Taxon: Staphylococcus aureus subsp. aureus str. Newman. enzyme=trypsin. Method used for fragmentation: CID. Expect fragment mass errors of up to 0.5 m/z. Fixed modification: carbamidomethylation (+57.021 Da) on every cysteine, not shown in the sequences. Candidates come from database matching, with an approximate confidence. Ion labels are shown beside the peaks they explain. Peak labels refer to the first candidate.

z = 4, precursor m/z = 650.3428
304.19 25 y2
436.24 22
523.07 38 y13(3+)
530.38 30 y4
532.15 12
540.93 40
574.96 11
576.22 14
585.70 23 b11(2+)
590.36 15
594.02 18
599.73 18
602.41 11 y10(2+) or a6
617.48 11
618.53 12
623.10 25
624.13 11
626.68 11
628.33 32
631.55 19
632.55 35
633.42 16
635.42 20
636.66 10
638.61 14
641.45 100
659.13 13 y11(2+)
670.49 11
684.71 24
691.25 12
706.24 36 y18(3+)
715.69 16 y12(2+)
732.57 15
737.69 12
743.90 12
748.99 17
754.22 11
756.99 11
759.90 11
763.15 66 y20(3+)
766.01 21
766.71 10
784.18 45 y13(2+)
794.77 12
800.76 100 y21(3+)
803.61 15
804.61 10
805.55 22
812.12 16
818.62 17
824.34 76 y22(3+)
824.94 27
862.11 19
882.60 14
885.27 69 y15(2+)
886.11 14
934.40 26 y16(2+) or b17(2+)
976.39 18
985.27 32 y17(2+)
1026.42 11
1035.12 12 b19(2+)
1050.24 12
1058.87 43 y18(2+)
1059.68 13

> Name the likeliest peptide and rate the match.
KALGIFTVSDHILRDEATTPEER (very strong)

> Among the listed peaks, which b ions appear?
b11 and b19.